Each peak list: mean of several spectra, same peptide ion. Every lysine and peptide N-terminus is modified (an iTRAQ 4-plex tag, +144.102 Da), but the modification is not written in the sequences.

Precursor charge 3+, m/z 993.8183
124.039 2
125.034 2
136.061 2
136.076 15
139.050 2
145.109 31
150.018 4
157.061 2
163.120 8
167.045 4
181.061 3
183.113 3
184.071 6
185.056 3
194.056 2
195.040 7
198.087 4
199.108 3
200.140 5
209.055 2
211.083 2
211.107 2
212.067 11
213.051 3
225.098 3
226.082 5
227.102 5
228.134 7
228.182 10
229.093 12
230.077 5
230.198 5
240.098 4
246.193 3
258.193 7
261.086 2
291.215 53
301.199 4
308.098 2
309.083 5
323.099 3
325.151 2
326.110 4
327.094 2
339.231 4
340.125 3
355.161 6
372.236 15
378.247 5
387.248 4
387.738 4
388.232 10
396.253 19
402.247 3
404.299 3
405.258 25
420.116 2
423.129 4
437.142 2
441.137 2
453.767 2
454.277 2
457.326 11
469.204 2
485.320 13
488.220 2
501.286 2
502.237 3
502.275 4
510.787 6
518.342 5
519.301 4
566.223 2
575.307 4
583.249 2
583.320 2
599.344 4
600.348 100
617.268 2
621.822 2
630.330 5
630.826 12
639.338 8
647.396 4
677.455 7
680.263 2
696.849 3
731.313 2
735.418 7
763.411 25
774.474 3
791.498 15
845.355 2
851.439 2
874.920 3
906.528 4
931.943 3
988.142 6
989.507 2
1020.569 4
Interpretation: INLDYPEQNNNQDQENDNKNK
Assignment confidence: 99%
Modifications: only the fixed ones | Calculated mass: 2978.4331 Da | Bonds covered: 17 of 20 | Residues whose order the peaks leave open: P6-E7, N10-Q12
Peak assignments: 291.22 y(1); 405.26 y(2); 677.46 y(3); 339.23 y(3)++; 791.50 y(4); 396.25 y(4)++; 906.53 y(5); 453.77 y(5)++; 1020.57 y(6); 510.79 y(6)++; 575.31 y(7)++; 639.34 y(8)++; 696.85 y(9)++; 874.92 y(12)++; 931.94 y(13)++; 258.19 b(1); 372.24 b(2); 485.32 b(3); 600.35 b(4); 763.41 b(5); 989.51 b(7); 387.25 y(2)-H2O; 388.23 y(2)-NH3; 774.47 y(4)-NH3; 387.74 y(4)-NH3++; 502.28 y(6)-NH3++; 630.33 y(8)-H2O++; 630.83 y(8)-NH3++; 583.32 b(4)-NH3; 230.20 a(1); 457.33 a(3); 735.42 a(5); 988.14 parent-NH3+++; 199.11 int(PE-CO); 200.14 int(NL-CO); 227.10 int(PE); 228.13 int(NL); 229.09 int(NN); 230.08 int(ND); 355.16 int(PEQ); 469.20 int(PEQN); 501.29 int(NKN); 583.25 int(PEQNN); 136.08 imm Y; 145.11 intact tag; 454.28 y(5)++ iso1

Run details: Organism: Plasmodium falciparum. MS/MS fragmentation: HCD.